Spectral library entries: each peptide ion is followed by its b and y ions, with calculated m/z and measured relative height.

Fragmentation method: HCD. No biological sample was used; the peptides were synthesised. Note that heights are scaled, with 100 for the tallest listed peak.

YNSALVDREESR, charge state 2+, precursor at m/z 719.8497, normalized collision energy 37
175.119: 34 "y1"
262.151: 100 "y2"
278.114: 42 "b2"
365.146: 21 "b3"
391.194: 10 "y3"
396.186: 3 "y6^2"
436.183: 7 "b4"
445.720: 3 "y7^2"
520.236: 17 "y4"
537.781: 7 "y9^2"
549.267: 3 "b5"
581.297: 11 "y10^2"
638.318: 10 "y11^2"
648.335: 1 "b6"
676.337: 12 "y5"
763.362: 1 "b7"
791.364: 2 "y6"
890.433: 2 "y7"
919.463: 5 "b8"
1003.517: 2 "y8"
1048.506: 5 "b9"
1074.554: 1 "y9"
1161.586: 2 "y10"
1177.548: 21 "b10"
1264.580: 3 "b11"

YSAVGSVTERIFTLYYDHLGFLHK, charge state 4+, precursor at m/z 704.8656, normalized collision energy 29
147.113: 18 "y1"
201.120: 9 "y5^3"
251.103: 32 "b2"
284.172: 7 "y2"
322.140: 12 "b3"
421.208: 7 "b4"
426.248: 12 "y7^2"
565.293: 7 "y9^2"
601.346: 16 "y5"
646.825: 9 "y10^2"
703.367: 7 "y11^2"
714.430: 9 "y6"
718.377: 6 "y17^3"
751.400: 8 "y18^3"
753.891: 6 "y12^2"
780.411: 14 "y19^3"
799.418: 100 "y20^3"
827.425: 5 "y13^2"
832.441: 52 "y21^3"
856.120: 82 "y22^3"
885.131: 39 "y23^3"
1050.521: 6 "b10"
1077.062: 6 "y17^2"
1129.579: 10 "y9"
1198.624: 15 "y20^2"

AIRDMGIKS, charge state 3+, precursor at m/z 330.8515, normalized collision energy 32
106.050: 15 "y1"
171.118: 6 "b3^2"
174.118: 2 "y3^2"
185.128: 7 "b2"
202.629: 2 "y4^2"
228.632: 24 "b4^2"
234.145: 100 "y2"
341.230: 13 "b3"
347.229: 5 "y3"
403.713: 10 "y7^2"
404.250: 30 "y4"
456.257: 81 "b4"
460.255: 6 "y8^2"
535.291: 2 "y5"
644.318: 16 "b6"

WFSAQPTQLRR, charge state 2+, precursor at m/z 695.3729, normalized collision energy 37
175.119: 100 "y1"
331.220: 4 "y2"
334.155: 56 "b2"
385.735: 29 "y6^2"
421.187: 37 "b3"
444.304: 5 "y3"
449.764: 8 "y7^2"
485.283: 17 "y8^2"
492.224: 11 "b4"
528.799: 39 "y9^2"
572.363: 4 "y4"
602.333: 43 "y10^2"
620.283: 7 "b5"
770.463: 64 "y6"
898.522: 9 "y7"
969.559: 9 "y8"
1056.591: 34 "y9"
1203.659: 8 "y10"
1215.627: 11 "b10"

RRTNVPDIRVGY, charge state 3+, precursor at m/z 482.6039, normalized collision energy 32
182.081: 15 "y1"
207.632: 2 "b3^2"
239.103: 6 "y2"
264.654: 11 "b4^2"
314.188: 8 "b5^2"
338.171: 1 "y3"
362.714: 2 "b6^2"
410.222: 16 "y7^2"
420.228: 100 "b7^2"
476.770: 4 "b8^2"
494.272: 4 "y4"
607.356: 77 "y5"
722.383: 13 "y6"
819.436: 40 "y7"
918.504: 2 "y8"
1032.547: 3 "y9"